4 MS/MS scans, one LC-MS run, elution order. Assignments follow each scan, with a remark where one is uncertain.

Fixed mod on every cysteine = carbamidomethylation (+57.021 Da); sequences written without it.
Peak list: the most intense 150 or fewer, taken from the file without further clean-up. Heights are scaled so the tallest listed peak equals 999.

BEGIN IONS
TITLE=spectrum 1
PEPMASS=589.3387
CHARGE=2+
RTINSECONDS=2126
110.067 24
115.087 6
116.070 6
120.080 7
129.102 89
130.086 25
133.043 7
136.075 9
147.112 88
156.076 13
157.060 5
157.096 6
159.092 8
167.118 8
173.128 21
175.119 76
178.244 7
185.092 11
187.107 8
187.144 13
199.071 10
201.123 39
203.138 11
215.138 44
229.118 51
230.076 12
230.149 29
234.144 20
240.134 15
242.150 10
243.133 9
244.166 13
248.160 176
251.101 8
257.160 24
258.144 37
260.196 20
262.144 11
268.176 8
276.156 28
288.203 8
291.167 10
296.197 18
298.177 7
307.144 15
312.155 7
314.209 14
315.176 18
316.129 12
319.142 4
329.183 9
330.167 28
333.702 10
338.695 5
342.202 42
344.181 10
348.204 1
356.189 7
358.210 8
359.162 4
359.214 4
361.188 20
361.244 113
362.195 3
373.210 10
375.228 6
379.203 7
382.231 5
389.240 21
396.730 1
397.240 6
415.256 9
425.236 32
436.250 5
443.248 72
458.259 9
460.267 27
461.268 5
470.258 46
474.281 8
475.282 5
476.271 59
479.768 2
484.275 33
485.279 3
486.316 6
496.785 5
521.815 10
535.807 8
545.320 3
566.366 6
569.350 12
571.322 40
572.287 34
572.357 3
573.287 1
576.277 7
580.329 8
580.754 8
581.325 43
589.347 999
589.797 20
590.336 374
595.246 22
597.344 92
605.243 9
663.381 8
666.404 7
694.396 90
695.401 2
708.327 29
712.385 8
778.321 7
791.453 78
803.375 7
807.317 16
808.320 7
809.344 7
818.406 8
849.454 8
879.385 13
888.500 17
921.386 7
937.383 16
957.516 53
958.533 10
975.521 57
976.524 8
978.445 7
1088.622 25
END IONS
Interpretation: KRPSQPPPSLA, confident
Modifications: none; Calculated mass: 1176.6615 Da; Mass error: +1.1 ppm; Bond coverage: 6 of 10; Precursor neutral mass: 1176.663 Da; Cleavage: one end was not made by the enzyme; Residues whose order the peaks leave open: K1-Q5
Annotated peaks:
b(5)+ 597.344
b(6)+ 694.396
b(7)+ 791.453
b(9)-H2O+ 957.516
y(6)+ 581.325
y(5)+ 484.275
b(10)+ 1088.622
b(8)+ 888.500
a(5)+ 569.350
y(2)+ 203.138
parent-H2O++ 580.329
b(10)-H2O++ 535.807
b(2)-NH3+ 268.176
int PSL 298.177
a(6)+ 666.404
b(6)-H2O++ 338.695
y(5)+ 13C 485.279
b(6)+ 13C 695.401

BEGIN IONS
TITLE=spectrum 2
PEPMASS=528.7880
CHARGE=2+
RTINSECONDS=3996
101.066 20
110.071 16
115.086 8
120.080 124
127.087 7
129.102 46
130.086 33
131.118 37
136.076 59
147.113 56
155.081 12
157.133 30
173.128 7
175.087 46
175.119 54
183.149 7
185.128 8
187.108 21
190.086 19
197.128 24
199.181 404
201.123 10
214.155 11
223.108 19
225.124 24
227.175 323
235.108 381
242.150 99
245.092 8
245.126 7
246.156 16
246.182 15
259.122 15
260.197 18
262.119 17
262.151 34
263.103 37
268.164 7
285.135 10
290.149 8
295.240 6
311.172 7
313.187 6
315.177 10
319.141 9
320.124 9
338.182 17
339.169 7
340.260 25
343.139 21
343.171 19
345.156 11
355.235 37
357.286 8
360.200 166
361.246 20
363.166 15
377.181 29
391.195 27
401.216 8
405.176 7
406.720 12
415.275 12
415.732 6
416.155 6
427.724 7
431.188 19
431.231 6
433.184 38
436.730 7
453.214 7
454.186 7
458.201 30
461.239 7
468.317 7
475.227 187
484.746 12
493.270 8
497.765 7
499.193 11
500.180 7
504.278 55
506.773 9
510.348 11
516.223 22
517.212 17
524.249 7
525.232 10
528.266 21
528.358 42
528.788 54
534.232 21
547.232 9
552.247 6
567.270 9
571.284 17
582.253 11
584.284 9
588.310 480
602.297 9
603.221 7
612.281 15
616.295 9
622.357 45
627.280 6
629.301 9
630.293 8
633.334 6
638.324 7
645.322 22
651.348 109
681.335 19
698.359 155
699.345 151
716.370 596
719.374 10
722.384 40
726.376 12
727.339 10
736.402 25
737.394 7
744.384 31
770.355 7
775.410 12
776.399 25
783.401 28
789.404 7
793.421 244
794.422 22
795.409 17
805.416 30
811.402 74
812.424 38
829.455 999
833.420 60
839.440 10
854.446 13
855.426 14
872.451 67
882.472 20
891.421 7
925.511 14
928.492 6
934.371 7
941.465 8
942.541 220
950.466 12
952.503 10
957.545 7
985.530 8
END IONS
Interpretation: ALQVFTEVK with a sodium ion in place of a proton (+21.982 Da); the site is not settled, tentative
Precursor neutral mass: 1055.561 Da
Annotated peaks:
immonium F 120.080
b(7)+ 811.402
y(7)+ 872.451
y(1)+ 147.113
parent++ 528.788
y(1)-H2O+ 129.102
y(1)-NH3+ 130.086
y(6)+ 744.384
a(2)+ 157.133
a(7)+ 783.401
y(5)+ 645.322
y(2)+ 246.182
y(7)-NH3+ 855.426
y(7)-H2O+ 854.446
y(6)-H2O+ 726.376
y(8)+ 985.530
y(8)++ 493.270
b(2)+ 185.128
y(7)++ 436.730
y(7)-H2O++ 427.724
b(3)+ 313.187

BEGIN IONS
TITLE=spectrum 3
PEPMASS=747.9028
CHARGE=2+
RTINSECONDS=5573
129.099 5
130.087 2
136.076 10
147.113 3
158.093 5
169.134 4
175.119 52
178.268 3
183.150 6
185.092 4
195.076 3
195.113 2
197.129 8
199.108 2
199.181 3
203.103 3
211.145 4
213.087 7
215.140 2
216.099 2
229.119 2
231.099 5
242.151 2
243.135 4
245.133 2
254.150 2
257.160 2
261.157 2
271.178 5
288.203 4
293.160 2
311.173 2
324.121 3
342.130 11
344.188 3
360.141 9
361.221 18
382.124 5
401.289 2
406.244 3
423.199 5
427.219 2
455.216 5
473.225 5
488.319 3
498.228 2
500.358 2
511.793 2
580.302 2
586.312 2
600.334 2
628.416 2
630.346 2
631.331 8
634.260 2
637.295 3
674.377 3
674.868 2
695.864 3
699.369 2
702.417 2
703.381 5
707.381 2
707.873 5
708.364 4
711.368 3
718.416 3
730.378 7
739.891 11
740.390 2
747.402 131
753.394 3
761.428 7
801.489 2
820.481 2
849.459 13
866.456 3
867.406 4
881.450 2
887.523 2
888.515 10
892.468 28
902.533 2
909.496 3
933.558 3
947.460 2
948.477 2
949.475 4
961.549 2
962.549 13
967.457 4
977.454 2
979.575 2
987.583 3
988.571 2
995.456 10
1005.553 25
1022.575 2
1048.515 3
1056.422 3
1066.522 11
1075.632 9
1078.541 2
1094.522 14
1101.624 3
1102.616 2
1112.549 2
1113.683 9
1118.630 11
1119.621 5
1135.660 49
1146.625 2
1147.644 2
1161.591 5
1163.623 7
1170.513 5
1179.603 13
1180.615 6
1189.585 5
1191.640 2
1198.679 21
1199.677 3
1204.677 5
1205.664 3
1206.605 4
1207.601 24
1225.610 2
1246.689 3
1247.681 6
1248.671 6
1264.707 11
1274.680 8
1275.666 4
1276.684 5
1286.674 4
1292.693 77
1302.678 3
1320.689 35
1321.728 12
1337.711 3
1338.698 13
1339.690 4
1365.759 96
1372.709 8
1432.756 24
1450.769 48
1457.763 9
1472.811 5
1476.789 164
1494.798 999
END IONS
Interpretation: ETELIMQQVLLR plus a sodium ion in place of a proton (+21.982 Da), site not determined, tentative
Precursor neutral mass: 1493.791 Da
Annotated peaks:
parent+ 1494.798
y(11)+ 1365.759
a(11)+ 1292.693
y(1)+ 175.119
b(11)+ 1320.689
b(10)+ 1207.601
b(9)+ 1094.522
a(10)+ 1179.603
a(9)+ 1066.522
y(10)+ 1264.707
b(8)+ 995.456
y(9)+ 1113.683
b(2)-H2O+ 213.087
y(10)-NH3+ 1247.681
a(10)+ 13C 1180.615
y(1)-NH3+ 158.093
b(2)+ 231.099
b(10)-H2O+ 1189.585
y(2)-NH3+ 271.178
b(3)+ 382.124
a(8)+ 967.457
y(2)+ 288.203
a(2)+ 203.103
y(10)-H2O+ 1246.689
y(11)-H2O++ 674.377
b(11)-H2O+ 1302.678
y(4)+ 500.358
y(7)+ 887.523
y(3)+ 401.289
y(5)+ 628.416
y(11)-NH3++ 674.868

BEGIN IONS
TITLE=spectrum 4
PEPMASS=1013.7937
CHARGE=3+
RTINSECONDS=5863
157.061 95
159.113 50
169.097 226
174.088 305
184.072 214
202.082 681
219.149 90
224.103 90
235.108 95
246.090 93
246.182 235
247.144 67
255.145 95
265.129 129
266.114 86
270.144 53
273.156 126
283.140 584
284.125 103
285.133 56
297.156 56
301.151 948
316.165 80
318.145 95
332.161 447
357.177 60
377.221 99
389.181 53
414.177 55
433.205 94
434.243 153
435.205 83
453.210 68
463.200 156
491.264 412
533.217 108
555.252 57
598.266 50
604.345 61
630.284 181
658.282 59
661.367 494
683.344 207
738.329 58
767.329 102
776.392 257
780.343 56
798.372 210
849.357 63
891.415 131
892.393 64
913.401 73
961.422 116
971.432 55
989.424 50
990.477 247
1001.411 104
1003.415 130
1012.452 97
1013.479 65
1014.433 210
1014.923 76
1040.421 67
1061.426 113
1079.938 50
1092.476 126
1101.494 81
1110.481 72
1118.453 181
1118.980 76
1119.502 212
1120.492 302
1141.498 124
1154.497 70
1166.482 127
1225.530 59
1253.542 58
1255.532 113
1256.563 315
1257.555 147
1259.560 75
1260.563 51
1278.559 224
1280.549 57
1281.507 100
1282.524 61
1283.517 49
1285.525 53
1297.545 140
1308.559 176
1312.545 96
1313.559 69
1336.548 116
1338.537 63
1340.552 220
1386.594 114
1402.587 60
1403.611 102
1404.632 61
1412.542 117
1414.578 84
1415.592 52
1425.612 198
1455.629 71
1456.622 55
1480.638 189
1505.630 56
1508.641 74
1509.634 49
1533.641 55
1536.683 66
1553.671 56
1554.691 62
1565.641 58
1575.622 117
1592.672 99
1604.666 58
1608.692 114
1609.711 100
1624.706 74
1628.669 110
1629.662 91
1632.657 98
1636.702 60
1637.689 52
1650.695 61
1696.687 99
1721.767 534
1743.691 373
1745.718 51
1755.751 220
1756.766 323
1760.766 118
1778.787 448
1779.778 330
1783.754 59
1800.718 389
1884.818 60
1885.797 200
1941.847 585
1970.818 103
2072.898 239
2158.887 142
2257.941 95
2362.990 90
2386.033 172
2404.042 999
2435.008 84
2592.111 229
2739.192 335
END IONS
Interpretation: NSVFSTPAYMYGPAQFHEVDDGIGGMVK with a sodium ion in place of a proton (+21.982 Da) (unlocalised), fairly confident
Precursor neutral mass: 3038.359 Da
Annotated peaks:
y(22)+ 2404.042
b(3)+ 301.151
b(2)+ 202.082
y(18)+ 1941.847
b(3)-H2O+ 283.140
y(16)+ 1721.767
y(7)+ 661.367
y(17)+ 1778.787
y(5)+ 491.264
y(25)+ 2739.192
y(17)+ 13C 1779.778
a(2)+ 174.088
y(8)+ 776.392
y(10)+ 990.477
y(19)+ 2072.898
y(2)+ 246.182
y(24)+ 2592.111
int PA 169.097
y(12)+ 1278.559
b(2)-H2O+ 184.072
y(13)+ 1425.612
y(22)-H2O+ 2386.033
int PAYM 463.200
y(4)+ 434.243
y(9)+ 891.415
a(3)+ 273.156
y(11)+ 1141.498
y(17)-H2O+ 1760.766
b(3)-NH3+ 284.125
y(3)+ 377.221
int FSTP 433.205
int GGM 246.090
y(15)+ 1624.706
y(14)-NH3+ 1536.683
y(6)+ 604.345
int FH 285.133
y(14)+ 1553.671
y(18)++ 971.432
int TPA 270.144

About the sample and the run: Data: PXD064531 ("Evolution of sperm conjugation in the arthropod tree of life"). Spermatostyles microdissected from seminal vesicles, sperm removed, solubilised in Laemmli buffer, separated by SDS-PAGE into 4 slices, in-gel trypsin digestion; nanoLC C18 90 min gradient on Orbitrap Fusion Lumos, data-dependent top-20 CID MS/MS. Recorded for this sample: organism: Cuerna striata; material: spermatostyles (pooled from several males); extract: SDS-PAGE gel slice, in-gel tryptic digest; fraction: gel slice 4. Protease: trypsin. Acquisition instrument: Orbitrap Fusion Lumos.